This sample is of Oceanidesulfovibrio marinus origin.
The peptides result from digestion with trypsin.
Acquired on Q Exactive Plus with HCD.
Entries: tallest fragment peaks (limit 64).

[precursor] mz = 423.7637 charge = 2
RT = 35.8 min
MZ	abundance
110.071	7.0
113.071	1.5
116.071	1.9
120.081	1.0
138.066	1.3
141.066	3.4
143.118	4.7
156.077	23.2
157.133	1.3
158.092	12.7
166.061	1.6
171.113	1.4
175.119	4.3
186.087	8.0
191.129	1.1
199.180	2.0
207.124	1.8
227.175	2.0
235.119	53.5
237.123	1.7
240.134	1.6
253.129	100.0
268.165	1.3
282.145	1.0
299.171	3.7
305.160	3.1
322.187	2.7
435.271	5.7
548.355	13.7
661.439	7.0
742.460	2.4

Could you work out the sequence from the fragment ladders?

Precursor at m/z 423.7637 and 2+, hence neutral mass 845.513 Da.

y series (read from the C-terminus; start 19.018, water plus a proton):
y1 175.119: +156.101 = R
y2 322.187: +147.068 = F
y3 435.271: +113.084 = L/I
y4 548.355: +113.084 = L/I
y5 661.439: +113.084 = L/I
From the end of the y ladder to the whole peptide (MH+): 185.08 = possibly A + N, or G + Q (order not shown)

b ladder from the N-terminus, baseline proton = 1.007:
b2 186.087: +185.080 = possibly A + N, or G + Q (order not shown)
b3 299.171: +113.084 = L/I

The steps fix {185.080}LLLFR, where a mass stands for residues that they leave open. Each L may be isoleucine.

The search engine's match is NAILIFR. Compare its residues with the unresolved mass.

NA accounts for the 185.080 gap (calc. 185.080).
Its calculated mass is 845.512 Da, and the precursor gives 845.513.

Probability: 99%
Ion assignments: imm F = 120.081 | a2 = 158.092 | y1 = 175.119 | b2 = 186.087 | b3-NH3 = 282.145 | b3 = 299.171 | y2-NH3 = 305.160 | y2 = 322.187 | y3 = 435.271 | y4 = 548.355 | y5 = 661.439